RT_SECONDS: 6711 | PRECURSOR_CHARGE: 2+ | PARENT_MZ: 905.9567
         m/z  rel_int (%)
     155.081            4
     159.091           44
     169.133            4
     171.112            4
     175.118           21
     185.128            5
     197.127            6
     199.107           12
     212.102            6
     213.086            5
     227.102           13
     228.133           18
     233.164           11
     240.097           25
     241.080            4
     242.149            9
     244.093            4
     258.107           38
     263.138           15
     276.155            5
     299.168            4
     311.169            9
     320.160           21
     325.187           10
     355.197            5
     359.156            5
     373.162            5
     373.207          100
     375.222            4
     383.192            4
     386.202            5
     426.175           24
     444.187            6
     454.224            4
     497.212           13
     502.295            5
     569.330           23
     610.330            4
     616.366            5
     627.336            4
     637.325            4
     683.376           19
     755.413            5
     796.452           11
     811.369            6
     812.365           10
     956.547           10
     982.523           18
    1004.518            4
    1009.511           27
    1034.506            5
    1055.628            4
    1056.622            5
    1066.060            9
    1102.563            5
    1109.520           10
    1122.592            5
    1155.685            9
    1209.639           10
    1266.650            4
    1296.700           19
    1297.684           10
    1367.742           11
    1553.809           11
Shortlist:
1. EQWASNLWINPVPEK | 99%
Modifications: none | Bonds covered: 10 of 14 | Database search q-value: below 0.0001 | Source protein: VWA containing CoxE family protein (SPO2515, Q5LQH5) | Residues: 344-358 | Species: Ruegeria pomeroyi | Neutral mass: 1809.899 Da | Order not shown by the fragments: E1-Q2, N6-L7, P11-V12, E14-K15
Assigned peaks:
373.207: y3
159.091: immonium W
258.107: b2
240.097: b2-H2O
426.175: b3-H2O
569.330: y5
1296.700: y11
683.376: y6
982.523: y8
228.133: NL internal
497.212: b4-H2O
227.102: PE internal
199.107: PE-CO internal
1367.742: y12
796.452: y7
1553.809: y13
812.365: b7-NH3
325.187: INP internal
1209.639: y10
311.169: NPV internal
444.187: b3
212.102: NP internal
811.369: b7-H2O
197.127: PV internal
355.197: y3-H2O
386.202: ASNL internal
276.155: y2
241.080: b2-NH3
169.133: PV-CO internal

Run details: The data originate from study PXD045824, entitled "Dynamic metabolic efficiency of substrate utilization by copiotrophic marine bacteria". The study's record names Alteromonas macleodii and Ruegeria pomeroyi DSS-3. Experimental condition: strain: DSS-3; material: cells; medium: acetate. Proteins were cut into peptides with trypsin. The mass spectrometer used for acquisition was Orbitrap Fusion.